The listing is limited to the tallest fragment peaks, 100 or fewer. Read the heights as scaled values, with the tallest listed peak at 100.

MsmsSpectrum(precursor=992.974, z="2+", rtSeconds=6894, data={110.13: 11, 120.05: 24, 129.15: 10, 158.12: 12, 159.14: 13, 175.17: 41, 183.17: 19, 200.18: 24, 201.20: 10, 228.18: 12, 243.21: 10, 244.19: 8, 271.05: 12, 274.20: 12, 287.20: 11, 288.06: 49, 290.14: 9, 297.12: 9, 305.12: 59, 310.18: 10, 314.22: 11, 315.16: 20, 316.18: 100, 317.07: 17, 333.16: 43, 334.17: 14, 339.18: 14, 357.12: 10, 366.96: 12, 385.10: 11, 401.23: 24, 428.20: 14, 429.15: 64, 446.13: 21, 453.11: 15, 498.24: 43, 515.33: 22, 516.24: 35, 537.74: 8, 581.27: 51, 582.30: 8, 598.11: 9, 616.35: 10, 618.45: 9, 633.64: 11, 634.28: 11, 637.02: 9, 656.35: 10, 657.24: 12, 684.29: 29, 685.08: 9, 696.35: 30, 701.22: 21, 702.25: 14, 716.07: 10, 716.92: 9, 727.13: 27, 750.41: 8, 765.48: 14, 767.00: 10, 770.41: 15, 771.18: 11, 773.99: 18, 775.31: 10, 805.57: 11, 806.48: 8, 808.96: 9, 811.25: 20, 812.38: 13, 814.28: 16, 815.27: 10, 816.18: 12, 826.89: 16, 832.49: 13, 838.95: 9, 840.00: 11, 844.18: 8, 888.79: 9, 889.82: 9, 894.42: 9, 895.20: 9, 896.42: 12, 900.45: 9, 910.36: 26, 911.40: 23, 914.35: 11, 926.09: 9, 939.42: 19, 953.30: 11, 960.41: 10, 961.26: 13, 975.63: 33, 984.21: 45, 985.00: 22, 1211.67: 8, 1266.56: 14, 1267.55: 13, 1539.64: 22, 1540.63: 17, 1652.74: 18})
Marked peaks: y1 = 175.17; y2 = 290.14; y3 = 453.11; y4 = 581.27; y5 = 696.35; y6 = 811.25; y7 = 910.36; y10 = 1266.56; y12 = 1539.64; y12^2+ = 770.41; y13 = 1652.74; y13^2+ = 826.89; y14^2+ = 900.45; b2 = 333.16; b3 = 446.13; b6 = 832.49; b7 = 960.41; b2-H2O = 315.16; b2-NH3 = 316.18; b3-H2O = 428.20; b3-NH3 = 429.15; b4-H2O = 515.33; b4-NH3 = 516.24; b5-H2O = 701.22; a2 = 305.12; a1 or y1-NH3 = 158.12; p-H2O^2+ = 984.21; imm(F) = 120.05; imm(W) = 159.14; y4 isotope = 582.30; y6 isotope = 812.38; y10 isotope = 1267.55; y12 isotope = 1540.63
Best hit: (+57.02)-QFISWLQDVDDKYDR 0.25

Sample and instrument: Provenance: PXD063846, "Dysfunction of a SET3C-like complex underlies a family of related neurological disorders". Organism of origin: Mus musculus. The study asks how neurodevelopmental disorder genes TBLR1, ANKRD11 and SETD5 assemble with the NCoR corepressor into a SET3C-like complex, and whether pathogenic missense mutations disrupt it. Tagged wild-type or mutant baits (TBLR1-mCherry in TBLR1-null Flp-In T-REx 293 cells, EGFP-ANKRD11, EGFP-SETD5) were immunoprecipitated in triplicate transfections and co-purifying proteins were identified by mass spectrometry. Conditions of this sample: material: cells; treatment: bait: wild-type EGFP-ANKRD11. Proteolysis was carried out with trypsin. Fragmented by HCD. Low-resolution MS/MS; allow 0.5 m/z on fragment masses.